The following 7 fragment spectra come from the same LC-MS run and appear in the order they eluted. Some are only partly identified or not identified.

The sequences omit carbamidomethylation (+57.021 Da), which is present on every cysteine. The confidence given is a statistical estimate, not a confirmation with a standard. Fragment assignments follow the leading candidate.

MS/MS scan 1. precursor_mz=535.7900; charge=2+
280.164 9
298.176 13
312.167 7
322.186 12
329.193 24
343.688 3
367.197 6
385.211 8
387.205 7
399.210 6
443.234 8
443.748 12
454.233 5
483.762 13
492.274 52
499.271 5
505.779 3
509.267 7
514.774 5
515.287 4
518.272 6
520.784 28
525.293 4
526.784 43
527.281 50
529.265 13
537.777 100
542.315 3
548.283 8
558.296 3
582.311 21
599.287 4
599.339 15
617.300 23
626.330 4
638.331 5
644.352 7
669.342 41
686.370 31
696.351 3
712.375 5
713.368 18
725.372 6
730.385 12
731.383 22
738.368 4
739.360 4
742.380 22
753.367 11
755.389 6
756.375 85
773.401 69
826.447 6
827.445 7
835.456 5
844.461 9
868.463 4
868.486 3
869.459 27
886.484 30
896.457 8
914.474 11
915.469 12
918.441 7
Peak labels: [(280.164, "b3-18"), (298.176, "b3"), (312.167, "y3-17"), (329.193, "y3"), (343.688, "y7(2+)"), (367.197, "b4-18"), (385.211, "b4"), (387.205, "y8(2+)"), (443.748, "y9(2+)"), (454.233, "b5-18"), (483.762, "y10-17(2+)"), (492.274, "y10(2+)"), (525.293, "y5-17"), (526.784, "precursor-18(2+)"), (527.281, "precursor-17(2+)"), (529.265, "b6"), (542.315, "y5"), (582.311, "y6-17"), (599.339, "y6"), (669.342, "y7-17"), (686.370, "y7"), (742.380, "b8"), (755.389, "y8-18"), (756.375, "y8-17"), (773.401, "y8"), (868.463, "a10"), (868.486, "y9-18"), (869.459, "y9-17"), (886.484, "y9"), (896.457, "b10")]
Candidate peptides:
- SPLSSGGRPGR, very high
Chemical formula: C43H75N17O15; Calculated mass: 1069.5629 Da; Backbone bonds with an ion: 8 of 10

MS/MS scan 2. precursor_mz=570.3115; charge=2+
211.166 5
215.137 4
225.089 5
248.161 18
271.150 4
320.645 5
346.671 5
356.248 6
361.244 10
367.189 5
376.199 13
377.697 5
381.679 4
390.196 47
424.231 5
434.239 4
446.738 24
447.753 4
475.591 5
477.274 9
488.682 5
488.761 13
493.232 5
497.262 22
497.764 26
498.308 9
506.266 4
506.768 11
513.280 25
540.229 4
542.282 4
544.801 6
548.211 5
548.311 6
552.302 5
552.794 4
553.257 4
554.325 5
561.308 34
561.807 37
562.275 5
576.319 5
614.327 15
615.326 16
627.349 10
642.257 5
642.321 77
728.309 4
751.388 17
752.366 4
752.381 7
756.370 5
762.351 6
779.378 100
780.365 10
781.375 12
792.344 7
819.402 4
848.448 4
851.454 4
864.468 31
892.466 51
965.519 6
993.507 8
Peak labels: [(248.161, "y2"), (271.150, "b2"), (361.244, "y3"), (381.679, "b6-17(2+)"), (390.196, "b6(2+)"), (446.738, "b7(2+)"), (497.262, "b8(2+)"), (497.764, "b8(2+) M+1"), (498.308, "y4"), (513.280, "b4"), (561.308, "precursor-18(2+)"), (561.807, "precursor-17(2+)"), (614.327, "a5"), (627.349, "y5"), (642.321, "b5"), (751.388, "a6"), (762.351, "b6-17"), (779.378, "b6"), (851.454, "y7-18"), (864.468, "a7"), (892.466, "b7"), (965.519, "a8"), (993.507, "b8")]
Candidate peptides:
- NRLEEHITK, very high
Chemical formula: C48H82N16O16; Calculated mass: 1138.6095 Da; Backbone bonds with an ion: 6 of 8

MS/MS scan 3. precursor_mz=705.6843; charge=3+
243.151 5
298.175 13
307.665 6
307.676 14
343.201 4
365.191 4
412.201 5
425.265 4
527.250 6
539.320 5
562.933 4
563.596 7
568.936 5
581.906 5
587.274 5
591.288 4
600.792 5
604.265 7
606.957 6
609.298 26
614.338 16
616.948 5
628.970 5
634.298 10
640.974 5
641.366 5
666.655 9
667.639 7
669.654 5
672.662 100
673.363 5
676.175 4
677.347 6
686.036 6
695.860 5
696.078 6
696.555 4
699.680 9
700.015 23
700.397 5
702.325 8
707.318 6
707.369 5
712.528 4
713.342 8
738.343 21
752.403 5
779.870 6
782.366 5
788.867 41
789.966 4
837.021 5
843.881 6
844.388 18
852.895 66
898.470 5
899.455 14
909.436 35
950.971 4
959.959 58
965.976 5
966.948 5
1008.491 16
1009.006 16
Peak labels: [(243.151, "y4(2+)"), (298.175, "b3"), (307.676, "y5(2+)"), (343.201, "TIQ internal"), (365.191, "y6(2+)"), (539.320, "b5"), (600.792, "y10-17(2+)"), (604.265, "PVYED internal"), (609.298, "y10(2+)"), (614.338, "y5"), (672.662, "y17(3+)"), (699.680, "precursor-18(3+)"), (700.015, "precursor-17(3+)"), (738.343, "y12(2+)"), (779.870, "y13-18(2+)"), (788.867, "y13(2+)"), (843.881, "y14-18(2+)"), (844.388, "y14-17(2+)"), (852.895, "y14(2+)"), (909.436, "y15(2+)"), (959.959, "y16(2+)"), (1008.491, "y17(2+)")]
Candidate peptides:
- VPTIQTEEPVYEDEGPRR, very high
Chemical formula: C91H143N25O33; Calculated mass: 2114.0280 Da; Backbone bonds with an ion: 10 of 17

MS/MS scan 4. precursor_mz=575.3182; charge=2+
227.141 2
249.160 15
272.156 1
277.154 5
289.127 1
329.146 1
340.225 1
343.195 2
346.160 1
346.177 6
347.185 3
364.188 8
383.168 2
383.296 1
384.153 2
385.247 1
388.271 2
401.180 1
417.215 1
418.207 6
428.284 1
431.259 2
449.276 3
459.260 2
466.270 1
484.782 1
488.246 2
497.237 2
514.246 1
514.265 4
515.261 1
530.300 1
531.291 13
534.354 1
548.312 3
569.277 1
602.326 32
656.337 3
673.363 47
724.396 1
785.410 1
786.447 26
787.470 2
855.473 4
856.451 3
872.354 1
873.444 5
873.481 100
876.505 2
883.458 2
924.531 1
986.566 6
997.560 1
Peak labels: [(249.160, "a2"), (277.154, "b2"), (346.177, "b3-18"), (364.188, "b3"), (385.247, "ISLA internal"), (401.180, "y3-17"), (418.207, "y3"), (459.260, "b4-18"), (484.782, "y9-18(2+)"), (514.265, "y4-17"), (530.300, "b5-18"), (531.291, "y4"), (548.312, "b5"), (602.326, "y5"), (656.337, "y6-17"), (673.363, "y6"), (786.447, "y7"), (855.473, "y8-18"), (856.451, "y8-17"), (873.481, "y8"), (986.566, "y9")]
Candidate peptides:
- YISLAALQDR, very high
Chemical formula: C51H84N14O16; Calculated mass: 1148.6190 Da; Backbone bonds with an ion: 7 of 9

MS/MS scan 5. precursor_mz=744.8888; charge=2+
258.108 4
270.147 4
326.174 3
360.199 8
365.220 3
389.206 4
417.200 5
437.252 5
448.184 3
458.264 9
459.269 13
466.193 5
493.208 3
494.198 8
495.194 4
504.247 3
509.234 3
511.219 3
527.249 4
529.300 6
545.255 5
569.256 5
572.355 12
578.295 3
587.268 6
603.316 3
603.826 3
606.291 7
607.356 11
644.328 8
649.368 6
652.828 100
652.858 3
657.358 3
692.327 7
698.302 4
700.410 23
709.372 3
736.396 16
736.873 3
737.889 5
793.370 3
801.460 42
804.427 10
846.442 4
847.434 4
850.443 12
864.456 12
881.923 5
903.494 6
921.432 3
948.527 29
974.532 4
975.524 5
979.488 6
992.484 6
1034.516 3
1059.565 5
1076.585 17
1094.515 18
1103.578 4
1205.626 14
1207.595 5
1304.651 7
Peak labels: [(326.174, "PLD internal"), (437.252, "y3"), (569.256, "PLDEN internal"), (607.356, "y5"), (652.828, "y11(2+)"), (698.302, "PLDENE internal"), (709.372, "y12(2+)"), (736.396, "y6"), (850.443, "y7"), (921.432, "b9-18"), (979.488, "y8"), (1034.516, "b10-18"), (1094.515, "y9"), (1207.595, "y10"), (1304.651, "y11")]
Candidate peptides:
- ALPLDENEGIYVR, moderate
- AIPLDENEGIYVR, very low
The sequence fits with Ile and with Leu.

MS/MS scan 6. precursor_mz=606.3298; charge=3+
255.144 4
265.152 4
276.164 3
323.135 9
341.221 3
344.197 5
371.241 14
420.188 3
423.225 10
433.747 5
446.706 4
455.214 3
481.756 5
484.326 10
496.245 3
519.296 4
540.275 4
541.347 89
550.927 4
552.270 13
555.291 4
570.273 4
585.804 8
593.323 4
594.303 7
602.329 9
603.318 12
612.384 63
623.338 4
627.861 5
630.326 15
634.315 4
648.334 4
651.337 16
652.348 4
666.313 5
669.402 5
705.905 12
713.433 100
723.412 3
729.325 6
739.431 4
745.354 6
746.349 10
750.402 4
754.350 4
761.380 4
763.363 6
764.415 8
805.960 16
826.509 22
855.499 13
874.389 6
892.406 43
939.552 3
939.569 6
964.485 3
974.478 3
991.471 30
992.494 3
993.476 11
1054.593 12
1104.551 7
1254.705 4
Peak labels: [(255.144, "y2-17"), (323.135, "b3-18"), (341.221, "AGIV internal"), (371.241, "y3"), (420.188, "b4-18"), (423.225, "PPID internal"), (455.214, "PIDE internal"), (484.326, "y4"), (519.296, "PNPPI internal"), (541.347, "y5"), (552.270, "PPIDE internal"), (612.384, "y6"), (630.326, "b6-18"), (648.334, "b6"), (651.337, "PPIDEV internal"), (713.433, "y7"), (745.354, "b7-18"), (763.363, "b7"), (826.509, "y8"), (874.389, "b8-18"), (892.406, "b8"), (991.471, "b9"), (1104.551, "b10")]
Candidate peptides:
- EPNPPIDEVITAGIVPR, very high
Chemical formula: C81H133N21O26; Calculated mass: 1815.9731 Da; Backbone bonds with an ion: 9 of 16

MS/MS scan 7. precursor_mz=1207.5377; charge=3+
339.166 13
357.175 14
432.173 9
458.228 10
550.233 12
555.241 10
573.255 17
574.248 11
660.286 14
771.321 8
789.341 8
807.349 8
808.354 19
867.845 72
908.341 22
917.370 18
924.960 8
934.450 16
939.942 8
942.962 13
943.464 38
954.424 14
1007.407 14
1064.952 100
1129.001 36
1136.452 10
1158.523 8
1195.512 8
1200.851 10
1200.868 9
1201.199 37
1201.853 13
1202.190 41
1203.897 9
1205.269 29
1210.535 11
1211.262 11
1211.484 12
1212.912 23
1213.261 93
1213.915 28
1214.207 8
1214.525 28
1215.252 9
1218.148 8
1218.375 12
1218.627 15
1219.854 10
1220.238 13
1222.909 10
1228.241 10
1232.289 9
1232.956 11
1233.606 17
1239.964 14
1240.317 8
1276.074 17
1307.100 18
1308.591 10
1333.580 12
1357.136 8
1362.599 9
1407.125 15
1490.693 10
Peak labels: [(339.166, "b3-18"), (357.175, "b3"), (458.228, "b4"), (555.241, "b5-18"), (573.255, "b5"), (660.286, "b6"), (789.341, "b7-18"), (807.349, "b7"), (954.424, "b8"), (1201.853, "precursor-17(3+)"), (1202.190, "precursor-17(3+) M+1"), (1362.599, "b11")]
Candidate peptides:
- EVQTDSFFNFFSPPTVPEDPEAELEDSDEM[Oxidation]R, low

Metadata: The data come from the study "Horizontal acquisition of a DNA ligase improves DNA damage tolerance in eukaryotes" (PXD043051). The sample was taken from Adineta vaga. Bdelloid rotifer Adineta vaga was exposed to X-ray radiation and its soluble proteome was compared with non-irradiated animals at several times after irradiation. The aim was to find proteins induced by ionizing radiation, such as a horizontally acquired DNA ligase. Digest: trypsin. These spectra were measured on timsTOF Pro.